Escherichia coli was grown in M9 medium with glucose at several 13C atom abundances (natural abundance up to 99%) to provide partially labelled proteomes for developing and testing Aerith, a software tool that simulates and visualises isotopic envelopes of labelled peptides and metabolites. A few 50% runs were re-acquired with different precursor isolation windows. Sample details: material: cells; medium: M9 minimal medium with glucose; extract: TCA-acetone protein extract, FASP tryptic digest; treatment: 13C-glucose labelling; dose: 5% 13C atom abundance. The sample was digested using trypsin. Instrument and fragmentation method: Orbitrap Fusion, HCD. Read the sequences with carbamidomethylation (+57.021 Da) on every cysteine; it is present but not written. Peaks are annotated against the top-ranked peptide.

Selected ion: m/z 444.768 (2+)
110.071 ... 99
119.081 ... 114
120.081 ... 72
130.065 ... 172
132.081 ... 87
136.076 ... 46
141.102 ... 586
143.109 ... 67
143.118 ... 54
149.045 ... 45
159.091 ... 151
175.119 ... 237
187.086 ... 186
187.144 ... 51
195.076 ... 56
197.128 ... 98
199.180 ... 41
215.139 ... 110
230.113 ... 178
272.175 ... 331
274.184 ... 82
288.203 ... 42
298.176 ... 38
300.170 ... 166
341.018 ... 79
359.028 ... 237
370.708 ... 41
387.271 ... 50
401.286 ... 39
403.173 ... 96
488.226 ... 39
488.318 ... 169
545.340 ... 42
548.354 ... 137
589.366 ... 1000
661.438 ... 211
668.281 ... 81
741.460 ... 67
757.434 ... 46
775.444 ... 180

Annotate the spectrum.
159.091 = imm(W), 175.119 = y1, 187.144 = int. TL-CO, 197.128 = int. TL-H2O, 215.139 = int. TL, 272.175 = a2, 274.184 = y2, 300.170 = b2, 387.271 = y3, 488.318 = y4, 589.366 = y5, 757.434 = y6-H2O, 775.444 = y6

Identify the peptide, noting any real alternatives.
LWTTLVR
Confidence in the match: near certain, 99%

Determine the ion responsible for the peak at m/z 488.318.
The ion observed at m/z 488.318 is y4. It represents the last 4 residues (TLVR), charge 1+.

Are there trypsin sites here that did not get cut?
The peptide contains none.